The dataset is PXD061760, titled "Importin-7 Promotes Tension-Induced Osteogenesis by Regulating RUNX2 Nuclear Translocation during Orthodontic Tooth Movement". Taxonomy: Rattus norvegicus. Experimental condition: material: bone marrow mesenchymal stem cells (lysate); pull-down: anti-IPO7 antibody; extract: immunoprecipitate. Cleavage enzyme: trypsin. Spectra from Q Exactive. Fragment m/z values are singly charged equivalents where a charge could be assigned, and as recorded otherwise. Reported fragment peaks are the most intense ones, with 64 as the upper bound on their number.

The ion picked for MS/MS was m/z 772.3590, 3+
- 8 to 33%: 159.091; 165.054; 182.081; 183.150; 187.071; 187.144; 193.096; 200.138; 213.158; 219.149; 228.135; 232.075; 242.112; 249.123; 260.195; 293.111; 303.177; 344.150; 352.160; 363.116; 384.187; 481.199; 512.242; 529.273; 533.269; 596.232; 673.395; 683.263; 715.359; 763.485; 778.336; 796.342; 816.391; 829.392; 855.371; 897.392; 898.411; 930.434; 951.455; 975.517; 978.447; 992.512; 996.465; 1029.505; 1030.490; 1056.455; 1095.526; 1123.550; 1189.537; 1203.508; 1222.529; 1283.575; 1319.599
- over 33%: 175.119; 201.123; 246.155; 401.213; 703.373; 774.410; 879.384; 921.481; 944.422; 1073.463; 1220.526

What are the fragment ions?
175.119  y1+
401.213  y3+
529.273  y4+
715.359  y5+
829.392  y6+
944.422  y7+
1073.463  y8+
1220.526  y9+
1319.599  y10+
352.160  b3+
481.199  b4+
596.232  b5+
683.263  b6+
796.342  b7+
897.392  b8+
996.465  b9+
1095.526  b10+
384.187  y3-NH3+
512.242  y4-NH3+
1203.508  y9-NH3+
778.336  b7-H2O+
879.384  b8-H2O+
978.447  b9-H2O+
201.123  int SL
159.091  W immonium

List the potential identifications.
DVHEDSLTVVFEN[+0.9840]NWQPER
Match confidence: highly likely

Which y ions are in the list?
y1, y3, y4, y5, y6, y7, y8, y9 and y10.

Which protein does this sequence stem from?
RNA-binding protein FXR1 (Fxr1, Q5XI81), residues 22 to 40 (shared; other genes: 2).